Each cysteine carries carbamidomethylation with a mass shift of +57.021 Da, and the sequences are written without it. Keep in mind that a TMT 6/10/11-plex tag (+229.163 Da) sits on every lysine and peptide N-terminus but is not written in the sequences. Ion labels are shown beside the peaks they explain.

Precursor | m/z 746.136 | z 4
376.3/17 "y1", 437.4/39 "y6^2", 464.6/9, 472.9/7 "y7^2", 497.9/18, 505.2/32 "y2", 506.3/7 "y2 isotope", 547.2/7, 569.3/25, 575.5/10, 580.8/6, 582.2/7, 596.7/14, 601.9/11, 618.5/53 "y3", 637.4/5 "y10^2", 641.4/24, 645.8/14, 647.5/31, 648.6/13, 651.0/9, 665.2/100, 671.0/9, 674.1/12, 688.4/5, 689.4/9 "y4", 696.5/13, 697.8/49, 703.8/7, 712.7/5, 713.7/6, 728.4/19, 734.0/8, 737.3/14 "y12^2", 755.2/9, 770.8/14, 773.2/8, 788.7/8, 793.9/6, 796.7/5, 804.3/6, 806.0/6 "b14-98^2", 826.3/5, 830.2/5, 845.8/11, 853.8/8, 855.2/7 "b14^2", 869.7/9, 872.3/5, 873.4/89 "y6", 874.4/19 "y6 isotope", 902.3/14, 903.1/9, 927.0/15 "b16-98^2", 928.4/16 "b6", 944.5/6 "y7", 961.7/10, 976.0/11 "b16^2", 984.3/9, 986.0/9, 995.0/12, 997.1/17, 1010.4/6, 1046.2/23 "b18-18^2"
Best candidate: T[Phospho]PPS[Phospho]VGPPSVTVVTLESAPSALEK
Conf.: 85%
Other possibilities: T[Phospho]PPSVGPPS[Phospho]VTVVTLESAPSALEK [5%]
Too few site-determining ions to place the modification firmly.
Molecular formula: C121[13C]8H217N27[15N]2O46P2 | Monoisotopic mass: 2980.5217 Da | Bonds covered: 10 of 23 | From protein: Msx2-interacting protein (SPEN, Q96T58) | Protein's organism: Homo sapiens | Neutral mass: 2980.515 Da

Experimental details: organism=Homo sapiens. The sample: strain: HEK293T; material: cells; extract: phosphopeptide enrichment (Fe-NTA); fraction: 6. Peptides were generated by digestion with trypsin. Fragmentation by CID; spectra measured on Orbitrap Fusion Lumos. Fragment masses are of low resolution, good to about 0.5 m/z.